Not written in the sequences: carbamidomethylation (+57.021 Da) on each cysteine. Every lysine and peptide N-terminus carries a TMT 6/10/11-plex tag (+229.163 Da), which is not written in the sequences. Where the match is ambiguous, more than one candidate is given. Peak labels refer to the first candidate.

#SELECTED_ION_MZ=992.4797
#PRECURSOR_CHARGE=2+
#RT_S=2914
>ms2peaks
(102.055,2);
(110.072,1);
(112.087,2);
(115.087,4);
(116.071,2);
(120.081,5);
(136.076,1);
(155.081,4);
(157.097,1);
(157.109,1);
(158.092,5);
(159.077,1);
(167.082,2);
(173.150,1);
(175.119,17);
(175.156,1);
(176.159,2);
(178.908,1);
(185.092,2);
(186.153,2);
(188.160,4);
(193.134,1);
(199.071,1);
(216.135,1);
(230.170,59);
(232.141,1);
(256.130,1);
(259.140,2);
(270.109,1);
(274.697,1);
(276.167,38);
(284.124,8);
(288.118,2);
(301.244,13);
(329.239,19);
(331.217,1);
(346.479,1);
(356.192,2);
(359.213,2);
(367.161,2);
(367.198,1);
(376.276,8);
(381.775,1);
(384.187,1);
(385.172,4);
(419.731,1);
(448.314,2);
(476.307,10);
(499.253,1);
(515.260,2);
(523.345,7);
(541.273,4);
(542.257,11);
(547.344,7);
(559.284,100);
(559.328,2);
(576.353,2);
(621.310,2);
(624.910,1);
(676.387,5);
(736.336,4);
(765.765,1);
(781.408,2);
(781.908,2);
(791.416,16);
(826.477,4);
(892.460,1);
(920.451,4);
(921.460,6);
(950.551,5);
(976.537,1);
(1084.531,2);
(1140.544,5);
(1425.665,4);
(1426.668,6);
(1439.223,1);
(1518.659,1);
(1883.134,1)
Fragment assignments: 175.119 (y1); 276.167 (y2); 559.284 (y5); 329.239 (b1); 476.307 (b2); 547.344 (b3); 676.387 (b4); 791.416 (b5); 920.451 (b6); 1140.544 (b8); 1425.665 (b11); 157.109 (y1-H2O); 158.092 (y1-NH3); 259.140 (y2-NH3); 541.273 (y5-H2O); 542.257 (y5-NH3); 301.244 (a1); 448.314 (a2); 892.460 (a6); 155.081 (int PG); 270.109 (int GDP); 284.124 (int PGE); 288.118 (int GET); 385.172 (int PGET); 102.055 (immonium E); 112.087 (immonium R-NH3); 120.081 (immonium F); 136.076 (immonium Y); 230.170 (whole tag); 1426.668 (b11 iso1)
Rank 1: VFAEN(+0.98)EYGIGDPGETR [99%]
Mods: deamidation on N5
Calculated mass: 1982.9424 Da
Mass error: +1.2 ppm
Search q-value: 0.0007
Precursor neutral mass: 1982.945 Da

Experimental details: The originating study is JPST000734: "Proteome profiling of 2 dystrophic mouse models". The biological material was derived from Mus musculus. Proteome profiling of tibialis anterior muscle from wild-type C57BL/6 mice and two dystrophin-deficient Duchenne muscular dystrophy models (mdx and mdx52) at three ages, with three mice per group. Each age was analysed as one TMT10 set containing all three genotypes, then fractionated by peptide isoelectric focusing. Sample conditions: strain: C57BL/6 background; material: tibialis anterior muscle; health: mixed: healthy and Duchenne muscular dystrophy models; multiplexed genotypes: wild type, mdx, mdx52 (3 mice each); fraction: IEF fraction 06. Protease for the digest: trypsin. Spectra were recorded on Q Exactive using HCD fragmentation.